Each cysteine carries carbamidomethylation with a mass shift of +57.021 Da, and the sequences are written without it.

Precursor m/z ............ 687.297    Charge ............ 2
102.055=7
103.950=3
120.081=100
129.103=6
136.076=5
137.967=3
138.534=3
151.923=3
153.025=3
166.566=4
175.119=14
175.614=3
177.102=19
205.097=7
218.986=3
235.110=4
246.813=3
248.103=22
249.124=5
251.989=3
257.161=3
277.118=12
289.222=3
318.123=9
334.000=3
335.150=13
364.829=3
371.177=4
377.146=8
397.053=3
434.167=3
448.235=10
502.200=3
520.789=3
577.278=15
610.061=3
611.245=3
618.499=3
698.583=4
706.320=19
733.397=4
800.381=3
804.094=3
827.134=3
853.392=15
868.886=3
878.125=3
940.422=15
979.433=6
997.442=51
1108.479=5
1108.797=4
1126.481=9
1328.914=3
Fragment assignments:
imm. E: 102.055
imm. F: 120.081
y1+: 175.119
int(SF): 235.110
b2+: 248.103
int(FE-CO): 249.124
int(FE): 277.118
y2-NH3+: 318.123
y2+: 335.150
b3+: 377.146
b4+: 434.167
y3+: 448.235
y4+: 577.278
y5+: 706.320
y6+: 853.392
y7+: 940.422
y8-H2O+: 979.433
y8+: 997.442
y9-H2O+: 1108.479
y9+: 1126.481
Peptide candidates: {"[+43.0058]-GFEGSFEELCR": "99%"}
Formula: C58H84N16O21S; Calculated monoisotopic mass: 1372.5718 Da; Explained intensity: 72%; Backbone bonds with an ion: 9 of 10; Protein match: Long-chain-fatty-acid--CoA ligase 1 (ACSL1, P33121); Organism: Homo sapiens; Observed mass: 1372.579 Da; Order not fixed by the main ion series: G1-F2

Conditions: Taxon: Homo sapiens. Sample conditions: clinical group: histologically normal; time: adult; material: kidney; extract: basic reversed-phase peptide fractionation; method: basic reversed-phase fractionation, LTQ Orbitrap Velos; fraction: 14. Cleavage enzyme: trypsin. Ion dissociation was performed by HCD.